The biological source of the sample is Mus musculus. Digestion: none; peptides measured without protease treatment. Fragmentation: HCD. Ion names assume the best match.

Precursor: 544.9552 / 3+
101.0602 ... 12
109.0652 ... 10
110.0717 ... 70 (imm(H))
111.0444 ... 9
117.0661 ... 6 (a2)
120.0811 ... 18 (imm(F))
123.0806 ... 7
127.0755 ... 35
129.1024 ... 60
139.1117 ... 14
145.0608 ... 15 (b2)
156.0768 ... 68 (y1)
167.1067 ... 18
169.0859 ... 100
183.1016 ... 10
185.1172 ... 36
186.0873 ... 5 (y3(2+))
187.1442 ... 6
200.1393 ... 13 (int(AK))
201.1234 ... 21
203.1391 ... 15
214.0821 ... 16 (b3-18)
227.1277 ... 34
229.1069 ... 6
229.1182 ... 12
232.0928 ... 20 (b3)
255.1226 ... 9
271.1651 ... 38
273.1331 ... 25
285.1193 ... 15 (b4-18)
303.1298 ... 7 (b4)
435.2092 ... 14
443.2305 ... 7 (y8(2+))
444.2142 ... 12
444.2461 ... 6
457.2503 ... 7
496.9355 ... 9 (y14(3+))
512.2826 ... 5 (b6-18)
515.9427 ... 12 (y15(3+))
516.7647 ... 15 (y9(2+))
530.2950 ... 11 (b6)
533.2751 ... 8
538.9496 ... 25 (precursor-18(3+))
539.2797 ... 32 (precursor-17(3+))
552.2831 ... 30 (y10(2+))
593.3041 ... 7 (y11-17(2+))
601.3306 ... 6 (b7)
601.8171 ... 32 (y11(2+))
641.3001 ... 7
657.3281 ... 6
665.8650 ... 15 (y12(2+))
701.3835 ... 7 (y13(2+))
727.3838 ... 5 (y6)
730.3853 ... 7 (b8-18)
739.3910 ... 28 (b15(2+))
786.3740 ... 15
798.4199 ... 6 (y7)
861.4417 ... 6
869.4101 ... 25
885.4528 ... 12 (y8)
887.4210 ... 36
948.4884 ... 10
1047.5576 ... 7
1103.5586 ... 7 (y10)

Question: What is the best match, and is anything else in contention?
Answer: SGSAKVAFSAIRSTNH
Confidence in the match: near certain, 99%